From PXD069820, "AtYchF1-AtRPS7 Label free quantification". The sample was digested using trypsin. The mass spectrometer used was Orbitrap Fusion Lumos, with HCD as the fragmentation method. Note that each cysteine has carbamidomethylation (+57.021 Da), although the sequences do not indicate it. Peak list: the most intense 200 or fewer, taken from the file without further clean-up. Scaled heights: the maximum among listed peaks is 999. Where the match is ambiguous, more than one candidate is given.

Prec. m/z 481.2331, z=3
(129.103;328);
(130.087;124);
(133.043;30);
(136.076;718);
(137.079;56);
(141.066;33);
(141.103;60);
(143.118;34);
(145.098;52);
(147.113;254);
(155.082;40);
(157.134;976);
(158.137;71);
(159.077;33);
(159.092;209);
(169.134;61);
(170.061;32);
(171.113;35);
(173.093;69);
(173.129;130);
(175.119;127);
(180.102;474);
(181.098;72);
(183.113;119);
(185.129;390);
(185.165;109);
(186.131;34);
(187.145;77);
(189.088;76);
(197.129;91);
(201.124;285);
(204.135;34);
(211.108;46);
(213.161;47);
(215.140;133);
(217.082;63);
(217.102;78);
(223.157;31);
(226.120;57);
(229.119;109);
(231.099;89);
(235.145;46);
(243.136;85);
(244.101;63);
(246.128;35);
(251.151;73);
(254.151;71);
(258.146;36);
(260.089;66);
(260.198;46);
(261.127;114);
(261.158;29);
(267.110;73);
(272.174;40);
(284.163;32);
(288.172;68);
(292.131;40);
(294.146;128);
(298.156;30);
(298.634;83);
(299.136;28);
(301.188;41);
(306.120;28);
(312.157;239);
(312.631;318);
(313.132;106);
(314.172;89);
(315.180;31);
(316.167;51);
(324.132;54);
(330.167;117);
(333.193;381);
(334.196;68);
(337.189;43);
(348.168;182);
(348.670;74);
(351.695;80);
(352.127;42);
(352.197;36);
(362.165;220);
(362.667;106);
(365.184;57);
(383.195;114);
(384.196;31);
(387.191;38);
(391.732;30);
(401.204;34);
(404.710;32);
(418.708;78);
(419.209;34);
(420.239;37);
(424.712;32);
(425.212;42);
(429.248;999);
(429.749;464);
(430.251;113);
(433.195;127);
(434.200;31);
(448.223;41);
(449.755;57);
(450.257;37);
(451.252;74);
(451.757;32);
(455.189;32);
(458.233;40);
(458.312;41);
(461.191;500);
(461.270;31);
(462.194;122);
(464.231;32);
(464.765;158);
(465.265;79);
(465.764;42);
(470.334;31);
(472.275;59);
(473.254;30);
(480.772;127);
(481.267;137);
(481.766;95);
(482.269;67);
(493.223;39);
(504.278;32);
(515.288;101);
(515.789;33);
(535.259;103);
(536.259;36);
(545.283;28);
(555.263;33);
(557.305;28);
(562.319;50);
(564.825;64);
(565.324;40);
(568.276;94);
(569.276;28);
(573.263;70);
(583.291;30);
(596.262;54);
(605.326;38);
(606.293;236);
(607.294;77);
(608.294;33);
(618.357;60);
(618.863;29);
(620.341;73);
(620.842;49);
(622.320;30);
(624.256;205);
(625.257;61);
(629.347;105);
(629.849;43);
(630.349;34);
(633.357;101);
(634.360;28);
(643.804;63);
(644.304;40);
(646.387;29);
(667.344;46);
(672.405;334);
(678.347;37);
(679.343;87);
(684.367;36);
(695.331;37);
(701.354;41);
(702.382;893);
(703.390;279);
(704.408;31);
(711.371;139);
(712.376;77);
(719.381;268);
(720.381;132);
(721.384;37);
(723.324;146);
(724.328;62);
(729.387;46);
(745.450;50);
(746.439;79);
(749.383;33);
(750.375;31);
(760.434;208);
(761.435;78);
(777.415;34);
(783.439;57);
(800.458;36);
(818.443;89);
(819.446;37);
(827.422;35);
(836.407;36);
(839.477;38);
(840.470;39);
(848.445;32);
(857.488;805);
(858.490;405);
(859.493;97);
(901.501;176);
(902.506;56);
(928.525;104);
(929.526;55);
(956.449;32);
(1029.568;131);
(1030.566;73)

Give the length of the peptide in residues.
Number of residues: 12.

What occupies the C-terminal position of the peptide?
Lysine [K].

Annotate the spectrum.
y(1) +K = 147.11 | y(2) +W = 333.19 | y(3) +D = 448.22 | y(5) +AS = 606.29 | y(6) +I = 719.38 | y(7) +V = 818.44 | b(2) +HE = 267.11 | b(3) +G = 324.13 | b(4) +H = 461.19 | b(4)^2 = 231.10 | b(5) +Y = 624.26 | b(5)^2 = 312.63 | b(6) +V = 723.32 | b(6)^2 = 362.17 | b(7) +I = 836.41 | b(7)^2 = 418.71 | y(1)-H2O = 129.10 | y(1)-NH3 = 130.09 | y(2)-NH3 = 316.17 | b(3)-H2O = 306.12 | a(4) = 433.20 | a(5) = 596.26 | a(6) = 695.33 | int. IASD = 387.19 | Imm-Y = 136.08 | Imm-W = 159.09 | Imm-Y iso1 = 137.08 | b(5)^2 iso1 = 313.13 | y(2) iso1 = 334.20 | b(6)^2 iso1 = 362.67 | b(7)^2 iso1 = 419.21 | a(4) iso1 = 434.20 | b(4) iso1 = 462.19 | y(5) iso1 = 607.29 | y(5) iso2 = 608.29 | b(5) iso1 = 625.26 | y(6) iso1 = 720.38 | y(6) iso2 = 721.38 | b(6) iso1 = 724.33 | y(7) iso1 = 819.45

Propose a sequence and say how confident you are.
HEGHYVIASDWK (99%)
Likely co-fragmented peptide: AIEVTAPGGGSLNKK/3 at m/z 481.27, with b(2) = 185.13 | b(3) = 314.17 | y(6) = 646.39 | y(8) = 760.43 | y(9) = 857.49 | y(10) = 928.53 | y(11) = 1029.57